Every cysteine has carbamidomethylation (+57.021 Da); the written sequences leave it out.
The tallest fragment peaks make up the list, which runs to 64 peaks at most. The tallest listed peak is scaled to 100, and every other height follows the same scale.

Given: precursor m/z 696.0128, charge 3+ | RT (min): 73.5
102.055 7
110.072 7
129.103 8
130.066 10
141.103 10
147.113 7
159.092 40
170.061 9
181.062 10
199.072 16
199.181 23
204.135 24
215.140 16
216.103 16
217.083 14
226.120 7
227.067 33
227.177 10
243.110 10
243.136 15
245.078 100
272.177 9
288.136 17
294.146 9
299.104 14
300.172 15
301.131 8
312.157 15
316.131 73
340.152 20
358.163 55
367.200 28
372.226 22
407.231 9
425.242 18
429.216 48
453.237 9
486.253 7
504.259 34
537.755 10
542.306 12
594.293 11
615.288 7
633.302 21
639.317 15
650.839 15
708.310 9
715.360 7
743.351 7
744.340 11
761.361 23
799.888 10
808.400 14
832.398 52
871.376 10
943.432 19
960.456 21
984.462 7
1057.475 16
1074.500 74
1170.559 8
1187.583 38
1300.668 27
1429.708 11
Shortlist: {"EDLIWELLNQAQEHYGK": 0.99}
Modified residues: none; Elemental formula: C94H140N24O30; Theoretical neutral mass: 2085.0167 Da; Mass error: -0.1 ppm; Intensity explained: 83%; Stretches of unproven order: E1-D2
Explained peaks: [(102.06, "a1"), (110.07, "immonium H"), (129.10, "y1-H2O"), (147.11, "y1"), (159.09, "immonium W"), (199.18, "int. LI-CO"), (204.14, "y2"), (215.14, "int. EL-CO"), (217.08, "a2"), (227.07, "b2-H2O"), (227.18, "int. LI"), (243.11, "int. NQ"), (243.14, "int. EL"), (245.08, "b2"), (272.18, "int. IW-CO"), (288.14, "int. WE-CO"), (300.17, "int. IW"), (301.13, "int. HY"), (316.13, "int. WE"), (340.15, "b3-H2O"), (358.16, "b3"), (367.20, "y3"), (429.22, "int. IWE"), (453.24, "b4-H2O"), (504.26, "y4"), (537.76, "y9++"), (594.29, "y10++"), (615.29, "y5-H2O"), (633.30, "y5"), (639.32, "b5-H2O"), (650.84, "y11++"), (715.36, "y12++"), (743.35, "y6-H2O"), (744.34, "y6-NH3"), (761.36, "y6"), (799.89, "y13-NH3++"), (808.40, "y13++"), (832.40, "y7"), (943.43, "y8-NH3"), (960.46, "y8"), (1057.48, "y9-NH3"), (1074.50, "y9"), (1170.56, "y10-NH3"), (1187.58, "y10"), (1300.67, "y11"), (1429.71, "y12")]

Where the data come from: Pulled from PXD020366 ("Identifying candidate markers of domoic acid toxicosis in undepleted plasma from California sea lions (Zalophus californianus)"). Organism(s): Zalophus californianus. Plasma diluted, reduced (DTT), alkylated (chloroacetamide), LysC/trypsin digested, C18 spin-column cleanup; nanoLC C18 65 min gradient on Orbitrap Fusion Lumos, positive mode, data-dependent HCD, high-resolution MS1 and MS2, label-free MS1 quantification. Sample conditions: material: plasma, undepleted. Proteins were proteolysed with trypsin. MS used: Orbitrap Fusion Lumos.